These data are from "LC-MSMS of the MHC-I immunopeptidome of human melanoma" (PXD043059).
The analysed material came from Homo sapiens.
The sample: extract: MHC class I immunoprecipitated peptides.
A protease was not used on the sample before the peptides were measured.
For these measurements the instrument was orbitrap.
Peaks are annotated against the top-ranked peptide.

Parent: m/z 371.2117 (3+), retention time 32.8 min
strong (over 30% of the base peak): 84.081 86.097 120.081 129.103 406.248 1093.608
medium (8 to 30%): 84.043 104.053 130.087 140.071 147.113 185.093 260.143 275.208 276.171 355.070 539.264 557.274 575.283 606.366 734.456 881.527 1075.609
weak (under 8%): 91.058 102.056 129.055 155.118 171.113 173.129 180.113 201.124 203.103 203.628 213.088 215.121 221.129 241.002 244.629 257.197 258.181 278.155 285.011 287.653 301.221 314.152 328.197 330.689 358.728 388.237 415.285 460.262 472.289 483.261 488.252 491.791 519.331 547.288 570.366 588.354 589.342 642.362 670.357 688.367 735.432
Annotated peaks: 84.04 imm. E-H2O; 84.08 imm. K-NH3; 86.10 imm. L/I; 102.06 a1; 104.05 imm. M; 120.08 imm. F; 129.10 y1-H2O; 130.09 y1-NH3; 147.11 y1; 173.13 int. SI-CO; 201.12 int. SI; 203.10 a2; 203.63 y3²⁺; 213.09 b2-H2O; 244.63 b4-H2O²⁺; 257.20 y2-H2O; 258.18 y2-NH3; 260.14 int. MK; 275.21 y2; 276.17 int. FK; 328.20 y8³⁺; 358.73 y6-H2O²⁺; 388.24 y3-H2O; 406.25 y3; 460.26 int. KSIM; 483.26 b8²⁺; 488.25 b4-H2O; 491.79 y8²⁺; 519.33 y4; 575.28 b5-H2O; 588.35 y5-H2O; 589.34 y5-NH3; 606.37 y5; 688.37 b6-H2O; 734.46 y6; 881.53 y7
Possible sequences:
1. ETFKSIMKK (99%)
Calculated mass: 1110.6107 Da | Precursor error: +2.3 ppm | Matched intensity: 74% | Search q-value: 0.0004 | Neutral mass: 1110.613 Da | Order not fixed by the main ion series: none